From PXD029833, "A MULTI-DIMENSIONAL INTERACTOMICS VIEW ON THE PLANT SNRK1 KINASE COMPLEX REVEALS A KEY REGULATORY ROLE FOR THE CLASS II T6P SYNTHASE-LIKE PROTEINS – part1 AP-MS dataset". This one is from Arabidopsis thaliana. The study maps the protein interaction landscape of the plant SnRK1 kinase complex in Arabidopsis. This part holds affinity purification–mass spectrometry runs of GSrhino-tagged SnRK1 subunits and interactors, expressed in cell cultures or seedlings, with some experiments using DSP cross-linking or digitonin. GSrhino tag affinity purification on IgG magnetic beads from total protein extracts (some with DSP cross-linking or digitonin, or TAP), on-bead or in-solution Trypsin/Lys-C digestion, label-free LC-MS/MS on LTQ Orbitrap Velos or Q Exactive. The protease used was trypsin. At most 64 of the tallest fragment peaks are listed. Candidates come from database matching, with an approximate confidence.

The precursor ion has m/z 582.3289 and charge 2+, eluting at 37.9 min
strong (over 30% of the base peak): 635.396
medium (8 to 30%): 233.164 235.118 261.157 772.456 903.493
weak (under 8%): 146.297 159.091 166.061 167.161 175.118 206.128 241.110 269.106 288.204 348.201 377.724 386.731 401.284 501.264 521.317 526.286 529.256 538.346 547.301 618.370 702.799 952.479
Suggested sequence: LFMHPHIIR
Certainty: 0.75
Lower-ranked matches: FLMHPHIIR, 0.20
Another sequence also explains some of the peaks.
Neutral mass: 1162.643 Da
Peak annotations, assuming the first: 175.118: y1, 288.204: y2, 401.284: y3, 538.346: y4, 635.396: y5, 772.456: y6, 386.731: y6^2, 903.493: y7, 261.157: b2, 529.256: b4, 521.317: y4-17, 618.370: y5-17, 233.164: a2, 501.264: a4, 235.118: internal-HP, 241.110: internal-MH-28, 269.106: internal-MH, 348.201: internal-PHI